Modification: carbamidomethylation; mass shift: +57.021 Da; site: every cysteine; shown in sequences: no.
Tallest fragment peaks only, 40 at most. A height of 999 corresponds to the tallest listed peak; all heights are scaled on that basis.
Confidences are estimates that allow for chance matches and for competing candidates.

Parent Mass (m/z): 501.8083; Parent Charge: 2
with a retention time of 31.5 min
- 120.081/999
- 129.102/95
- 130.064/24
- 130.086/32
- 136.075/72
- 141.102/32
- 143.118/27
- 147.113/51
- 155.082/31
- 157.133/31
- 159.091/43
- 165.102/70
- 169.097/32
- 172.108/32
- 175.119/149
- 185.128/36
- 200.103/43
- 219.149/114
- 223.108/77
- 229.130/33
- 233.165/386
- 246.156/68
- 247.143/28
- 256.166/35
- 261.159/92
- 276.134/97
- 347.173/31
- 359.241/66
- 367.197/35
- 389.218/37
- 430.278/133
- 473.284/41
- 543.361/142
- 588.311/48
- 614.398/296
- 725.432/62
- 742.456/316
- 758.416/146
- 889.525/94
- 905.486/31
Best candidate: IFQALAIAR [0.99]
Modifications: none
Elemental formula: C47H79N13O11
Calculated monoisotopic mass: 1001.6022 Da
Precursor mass error: -0.2 ppm
Intensity explained: 76%
Measured neutral mass: 1001.602 Da
Annotation:
- 120.081: Imm-F
- 233.165: a_2
- 742.456: y_7
- 614.398: y_6
- 175.119: y_1
- 543.361: y_5
- 430.278: y_4
- 276.134: FQ internal
- 889.525: y_8
- 261.159: b_2
- 246.156: y_2
- 359.241: y_3
- 725.432: y_7-NH3
- 200.103: QA internal
- 389.218: b_3
- 185.128: AL internal
- 256.166: ALA internal
- 229.130: y_2-NH3
- 172.108: QA-CO internal
- 347.173: FQA internal
- 157.133: AL-CO internal

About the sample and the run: Protease: trypsin. Instrument and fragmentation method: Q Exactive HF, HCD.